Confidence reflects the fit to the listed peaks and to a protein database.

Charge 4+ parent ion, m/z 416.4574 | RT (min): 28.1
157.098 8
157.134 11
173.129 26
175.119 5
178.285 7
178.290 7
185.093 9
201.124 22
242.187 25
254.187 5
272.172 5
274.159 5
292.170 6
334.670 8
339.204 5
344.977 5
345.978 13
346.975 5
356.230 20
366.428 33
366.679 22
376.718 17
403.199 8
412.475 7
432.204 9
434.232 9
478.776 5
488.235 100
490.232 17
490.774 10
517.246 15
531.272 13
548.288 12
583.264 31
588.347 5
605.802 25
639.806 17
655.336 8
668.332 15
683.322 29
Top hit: LSPSLGESSHHVC[+57.0215]PR, probability 0.99
Elemental formula: C69H111N23O23S | Monoisotopic mass: 1661.7944 Da | Bonds covered: 12 of 14 | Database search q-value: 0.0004 | Protein's organism: Escherichia coli | Residues the ladder does not order: G6-E7
Annotated peaks: 157.098 -> int. SP-28, 173.129 -> a2, 175.119 -> y1, 185.093 -> int. SP, 201.124 -> b2, 272.172 -> y2, 334.670 -> y5^2, 366.428 -> y13^4, 366.679 -> y13^4 M+1, 403.199 -> y6^2, 432.204 -> y3, 488.235 -> y13^3, 490.232 -> y8^2, 517.246 -> y14^3, 531.272 -> y4, 583.264 -> y10^2, 639.806 -> y11^2, 668.332 -> y5, 683.322 -> y12^2

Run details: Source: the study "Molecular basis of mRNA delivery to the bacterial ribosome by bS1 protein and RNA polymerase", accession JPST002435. Organism(s): Escherichia coli. Conditions of this sample: fraction: peptide SEC fraction 11. The digest was prepared with trypsin. Spectra were recorded on Orbitrap Fusion Lumos using HCD fragmentation.